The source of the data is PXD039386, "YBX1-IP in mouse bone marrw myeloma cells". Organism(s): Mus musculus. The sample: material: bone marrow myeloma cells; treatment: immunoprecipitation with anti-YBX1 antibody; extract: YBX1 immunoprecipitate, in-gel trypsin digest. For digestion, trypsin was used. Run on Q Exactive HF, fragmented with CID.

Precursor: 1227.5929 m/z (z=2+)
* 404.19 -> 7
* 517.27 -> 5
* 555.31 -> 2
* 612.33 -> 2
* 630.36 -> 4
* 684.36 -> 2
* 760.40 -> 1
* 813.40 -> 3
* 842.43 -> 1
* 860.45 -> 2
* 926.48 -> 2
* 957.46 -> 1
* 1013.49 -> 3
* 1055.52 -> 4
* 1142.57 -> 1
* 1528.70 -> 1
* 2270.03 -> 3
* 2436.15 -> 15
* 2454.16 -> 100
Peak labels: 404.19 y3, 517.27 y4, 555.31 b5, 630.36 y5, 684.36 b6, 813.40 b7, 842.43 y7-18, 860.45 y7, 926.48 b8, 957.46 y8-17, 1013.49 y9-18, 1055.52 b9, 2270.03 y19, 2454.16 prec
Matches:
  IAQLEEELEE[Dehydrated]EQGNTELINDR - very low, 25%
  IAQLEEELEEE[Dehydrated]QGNTELINDR - very low, 25%
  IAQLEEELEEEQGNT[Dehydrated]ELINDR - very low, 15%
  IAQLEEELEEEQGNTE[Dehydrated]LINDR - very low, 10%
  other - very low, 25%
These differ only in where the modification sits.
Precursor neutral mass: 2453.171 Da